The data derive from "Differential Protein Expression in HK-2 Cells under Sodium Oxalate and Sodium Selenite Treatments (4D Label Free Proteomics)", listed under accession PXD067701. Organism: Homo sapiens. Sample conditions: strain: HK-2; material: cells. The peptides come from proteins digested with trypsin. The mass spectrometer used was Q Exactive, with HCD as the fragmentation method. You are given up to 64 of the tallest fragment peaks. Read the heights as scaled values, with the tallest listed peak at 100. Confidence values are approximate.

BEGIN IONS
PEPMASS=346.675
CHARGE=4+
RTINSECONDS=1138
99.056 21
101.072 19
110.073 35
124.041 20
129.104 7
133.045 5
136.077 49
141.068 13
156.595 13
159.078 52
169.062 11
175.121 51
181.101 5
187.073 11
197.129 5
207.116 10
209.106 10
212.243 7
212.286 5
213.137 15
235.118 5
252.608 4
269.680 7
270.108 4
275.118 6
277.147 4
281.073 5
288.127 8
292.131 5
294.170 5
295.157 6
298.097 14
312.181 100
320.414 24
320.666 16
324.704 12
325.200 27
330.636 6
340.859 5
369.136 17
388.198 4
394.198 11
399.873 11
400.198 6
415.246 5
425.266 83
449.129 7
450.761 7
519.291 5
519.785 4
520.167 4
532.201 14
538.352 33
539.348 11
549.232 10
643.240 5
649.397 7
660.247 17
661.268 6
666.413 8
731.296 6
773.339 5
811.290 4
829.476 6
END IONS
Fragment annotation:
175.12,y1+
312.18,y2+
156.60,y2++
425.27,y3+
213.14,y3++
538.35,y4+
269.68,y4++
666.41,y5+
829.48,y6+
415.25,y6++
450.76,y7++
519.29,y8++
399.87,y9+++
187.07,b2+
294.17,y2-H2O+
295.16,y2-NH3+
325.20,y5-NH3++
169.06,b2-H2O+
159.08,a2+
209.11,HA internal
292.13,YQ internal
298.10,C(cam)H internal
369.14,AC(cam)H internal
532.20,C(cam)HAY internal
101.07,imm. Q
110.07,imm. H
133.05,imm. C(cam)
136.08,imm. Y
Matches:
#1 DAC(cam)HAYQIIHR | 0.99
Matched intensity: 68%
Taxon: Homo sapiens
Measured neutral mass: 1382.671 Da
Order not shown by the fragments: D1-A2